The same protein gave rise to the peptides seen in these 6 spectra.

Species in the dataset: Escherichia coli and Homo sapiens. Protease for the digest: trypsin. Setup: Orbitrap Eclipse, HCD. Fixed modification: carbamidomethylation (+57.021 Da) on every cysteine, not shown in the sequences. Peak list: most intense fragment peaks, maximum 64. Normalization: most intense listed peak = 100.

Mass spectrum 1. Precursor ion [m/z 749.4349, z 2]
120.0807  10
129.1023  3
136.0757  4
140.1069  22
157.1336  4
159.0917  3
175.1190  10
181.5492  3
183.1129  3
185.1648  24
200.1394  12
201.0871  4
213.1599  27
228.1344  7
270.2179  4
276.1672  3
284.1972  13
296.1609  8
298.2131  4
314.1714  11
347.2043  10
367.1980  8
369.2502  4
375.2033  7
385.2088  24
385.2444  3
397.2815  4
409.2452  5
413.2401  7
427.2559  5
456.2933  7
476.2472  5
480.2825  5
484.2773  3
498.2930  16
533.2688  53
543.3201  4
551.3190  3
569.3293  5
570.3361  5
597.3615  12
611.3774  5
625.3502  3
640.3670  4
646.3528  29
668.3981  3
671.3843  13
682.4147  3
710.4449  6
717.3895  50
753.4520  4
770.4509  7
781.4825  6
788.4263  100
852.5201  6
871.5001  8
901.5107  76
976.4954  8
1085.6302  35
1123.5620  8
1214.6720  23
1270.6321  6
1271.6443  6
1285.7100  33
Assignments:
y1: 175.1190
a2: 185.1648
internal AE: 201.0871
b2: 213.1599
internal K(+56.03)L-CO: 270.2179
y2: 276.1672
b3: 284.1972
internal EK(+56.03)-H2O: 296.1609
internal K(+56.03)L: 298.2131
internal EK(+56.03): 314.1714
y3: 347.2043
internal AEK(+56.03)-H2O: 367.1980
internal K(+56.03)LA: 369.2502
internal AEK(+56.03): 385.2088
a4: 385.2444
internal EK(+56.03)L-H2O: 409.2452
b4: 413.2401
internal EK(+56.03)L: 427.2559
y4: 476.2472
internal LAEK(+56.03): 498.2930
y5: 533.2688
y10++: 543.3201
b5: 597.3615
y6: 646.3528
b6: 710.4449
y7: 717.3895
b7: 781.4825
y8: 788.4263
b8: 852.5201
y9: 901.5107
y10: 1085.6302
y11: 1214.6720
y12: 1285.7100
Putative IDs:
- VLAEK(+56.03)LAAIGEATR: 0.90

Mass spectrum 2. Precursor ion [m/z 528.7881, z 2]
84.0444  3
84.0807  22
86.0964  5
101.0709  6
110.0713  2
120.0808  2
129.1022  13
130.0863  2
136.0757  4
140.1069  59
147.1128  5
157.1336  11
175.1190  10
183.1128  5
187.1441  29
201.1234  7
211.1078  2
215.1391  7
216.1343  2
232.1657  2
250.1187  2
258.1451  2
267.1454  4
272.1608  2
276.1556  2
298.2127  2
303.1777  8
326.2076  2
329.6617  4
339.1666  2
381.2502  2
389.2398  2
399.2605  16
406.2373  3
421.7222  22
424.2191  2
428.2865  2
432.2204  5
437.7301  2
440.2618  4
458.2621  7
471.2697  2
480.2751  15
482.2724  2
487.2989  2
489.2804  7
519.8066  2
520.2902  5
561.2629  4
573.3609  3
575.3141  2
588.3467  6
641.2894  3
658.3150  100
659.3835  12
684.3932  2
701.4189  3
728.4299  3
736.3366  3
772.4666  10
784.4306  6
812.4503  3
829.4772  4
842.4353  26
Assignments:
imm E-H2O: 84.0444
imm L/I: 86.0964
imm Q: 101.0709
y1: 175.1190
a2: 187.1441
b2: 215.1391
internal LK(+56.03): 298.2127
y2: 303.1777
y5++: 329.6617
b3-H2O: 381.2502
b3: 399.2605
y6++: 421.7222
y3: 432.2204
y4: 561.2629
y5-NH3: 641.2894
y5: 658.3150
y6: 842.4353
Putative IDs:
- TLK(+56.03)PEEQR: 0.90

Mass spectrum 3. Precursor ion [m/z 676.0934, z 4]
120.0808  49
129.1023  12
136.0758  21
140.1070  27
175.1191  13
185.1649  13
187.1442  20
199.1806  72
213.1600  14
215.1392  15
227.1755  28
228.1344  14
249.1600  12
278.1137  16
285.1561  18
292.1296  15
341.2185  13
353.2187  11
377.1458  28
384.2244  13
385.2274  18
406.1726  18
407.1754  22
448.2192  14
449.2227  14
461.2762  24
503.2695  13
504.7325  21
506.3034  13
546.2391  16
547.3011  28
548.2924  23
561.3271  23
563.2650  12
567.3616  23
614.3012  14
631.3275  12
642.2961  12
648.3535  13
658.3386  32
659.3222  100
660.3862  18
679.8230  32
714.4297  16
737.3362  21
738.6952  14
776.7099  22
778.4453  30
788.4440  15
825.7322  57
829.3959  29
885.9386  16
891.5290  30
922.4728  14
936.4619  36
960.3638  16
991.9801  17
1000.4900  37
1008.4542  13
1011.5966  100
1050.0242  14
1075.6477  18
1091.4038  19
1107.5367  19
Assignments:
imm F: 120.0808
imm Y: 136.0758
y1: 175.1191
a2: 199.1806
b2: 227.1755
internal FND: 377.1458
y8++: 504.7325
y11++: 679.8230
y12++: 737.3362
y18+++: 738.6952
y19+++: 776.7099
y20+++: 825.7322
y13++: 829.3959
y14++: 885.9386
y15++: 936.4619
y16-NH3++: 991.9801
y16++: 1000.4900
y8: 1008.4542
y17++: 1050.0242
y18++: 1107.5367
Putative IDs:
- LLFNDVQTLK(+56.03)DGRHPQGEQMYR: 0.90

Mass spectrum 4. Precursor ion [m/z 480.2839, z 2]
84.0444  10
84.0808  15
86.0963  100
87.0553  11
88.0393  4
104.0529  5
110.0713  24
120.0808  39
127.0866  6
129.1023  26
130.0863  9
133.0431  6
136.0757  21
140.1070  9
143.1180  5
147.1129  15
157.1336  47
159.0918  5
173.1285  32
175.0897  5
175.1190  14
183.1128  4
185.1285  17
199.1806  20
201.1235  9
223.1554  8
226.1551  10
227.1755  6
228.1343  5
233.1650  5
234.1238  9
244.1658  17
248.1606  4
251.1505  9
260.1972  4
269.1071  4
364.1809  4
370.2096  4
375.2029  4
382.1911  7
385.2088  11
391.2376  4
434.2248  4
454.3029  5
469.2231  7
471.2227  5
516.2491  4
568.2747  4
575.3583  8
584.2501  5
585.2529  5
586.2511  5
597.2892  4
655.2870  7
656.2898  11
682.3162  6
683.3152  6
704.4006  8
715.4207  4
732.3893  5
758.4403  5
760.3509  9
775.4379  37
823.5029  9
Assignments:
imm E-H2O: 84.0444
imm K-NH3: 84.0808
imm L/I: 86.0963
imm M: 104.0529
y1-H2O: 129.1023
y1-NH3: 130.0863
y1: 147.1129
a2: 157.1336
b2: 185.1285
y2: 260.1972
b4: 385.2088
y3: 391.2376
internal AEK(+56.03)M: 516.2491
y4: 575.3583
y5: 704.4006
y6: 775.4379
Putative IDs:
- ALAEK(+56.03)MLK: 0.90

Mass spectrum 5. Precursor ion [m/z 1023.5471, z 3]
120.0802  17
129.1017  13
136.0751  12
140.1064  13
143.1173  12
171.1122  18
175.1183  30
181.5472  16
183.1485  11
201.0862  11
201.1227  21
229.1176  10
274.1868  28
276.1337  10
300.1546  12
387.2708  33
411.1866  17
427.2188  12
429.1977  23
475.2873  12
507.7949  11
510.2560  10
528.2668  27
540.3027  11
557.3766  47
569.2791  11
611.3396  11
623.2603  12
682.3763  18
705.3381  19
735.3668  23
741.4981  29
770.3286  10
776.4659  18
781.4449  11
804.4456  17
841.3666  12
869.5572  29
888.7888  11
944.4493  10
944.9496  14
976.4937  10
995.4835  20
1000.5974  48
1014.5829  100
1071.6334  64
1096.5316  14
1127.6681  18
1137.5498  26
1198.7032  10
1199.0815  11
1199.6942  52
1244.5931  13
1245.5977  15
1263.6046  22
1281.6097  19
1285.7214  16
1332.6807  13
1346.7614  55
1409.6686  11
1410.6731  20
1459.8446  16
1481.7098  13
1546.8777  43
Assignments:
imm F: 120.0802
imm Y: 136.0751
a2: 143.1173
b2: 171.1122
y1: 175.1183
internal VT: 201.1227
y2: 274.1868
internal FQ: 276.1337
y3: 387.2708
y5: 557.3766
b13++: 705.3381
b7: 735.3668
y6: 741.4981
y7: 869.5572
b9: 995.4835
y8: 1000.5974
y9: 1071.6334
b10: 1096.5316
y10: 1199.6942
b12-H2O: 1263.6046
b12: 1281.6097
b24-H2O++: 1332.6807
y11: 1346.7614
b13: 1409.6686
y12: 1459.8446
y13: 1546.8777
Putative IDs:
- AVTGYKDPYTGQQISLFQAMQK(+56.03)GLIVR: 0.90

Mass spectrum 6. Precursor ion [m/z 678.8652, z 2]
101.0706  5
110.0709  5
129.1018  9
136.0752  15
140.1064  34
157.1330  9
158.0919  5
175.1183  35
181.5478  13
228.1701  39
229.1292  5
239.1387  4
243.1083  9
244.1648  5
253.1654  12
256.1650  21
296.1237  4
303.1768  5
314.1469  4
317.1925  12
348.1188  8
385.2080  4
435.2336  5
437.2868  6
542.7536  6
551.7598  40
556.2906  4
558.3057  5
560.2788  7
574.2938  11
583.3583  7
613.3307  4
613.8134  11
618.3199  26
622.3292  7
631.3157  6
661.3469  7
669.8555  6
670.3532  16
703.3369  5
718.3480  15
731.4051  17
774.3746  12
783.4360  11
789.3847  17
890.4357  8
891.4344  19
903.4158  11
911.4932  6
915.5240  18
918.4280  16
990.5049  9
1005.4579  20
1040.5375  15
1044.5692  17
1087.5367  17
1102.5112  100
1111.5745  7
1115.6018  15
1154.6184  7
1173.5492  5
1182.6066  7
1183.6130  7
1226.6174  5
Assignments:
imm Q: 101.0706
y1-NH3: 158.0919
y1: 175.1183
y2-NH3: 229.1292
b2-NH3: 253.1654
y3: 317.1925
internal K(+56.03)EA: 385.2080
b3-NH3: 437.2868
b9++: 556.2906
y5: 574.2938
b4: 583.3583
y10-NH3++: 613.8134
y10++: 622.3292
prec-H2O++: 669.8555
prec-NH3++: 670.3532
y6: 703.3369
y7: 774.3746
b6: 783.4360
y8: 903.4158
b7: 911.4932
b8: 1040.5375
y9: 1087.5367
b9: 1111.5745
a10: 1154.6184
b10: 1182.6066
b10 isotope: 1183.6130
y10-NH3: 1226.6174
Putative IDs:
- LRK(+56.03)EAEQEAAR: 0.90

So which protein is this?
Plectin (PLEC, Q15149, Homo sapiens).